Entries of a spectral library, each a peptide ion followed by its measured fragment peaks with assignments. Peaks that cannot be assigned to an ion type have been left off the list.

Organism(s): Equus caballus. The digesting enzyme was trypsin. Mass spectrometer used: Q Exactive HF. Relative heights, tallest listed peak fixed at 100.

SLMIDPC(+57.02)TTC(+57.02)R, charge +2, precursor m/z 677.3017
133.043 2 Imm-C(cam)
158.093 2 y1-NH3+
173.129 47 a2+
175.120 8 y1+
201.124 43 b2+
217.137 18 internal LM-CO
229.119 2 internal ID
245.132 3 internal LM
332.164 9 b3+
359.138 2 internal PC(+57.02)T
360.159 8 internal MID
537.245 6 y4+
639.313 2 b6-H2O+
697.271 3 y5+
777.300 3 y6-NH3+
794.330 100 y6+
909.356 8 y7+
1022.441 4 y8+
Estimated confidence: high, 99%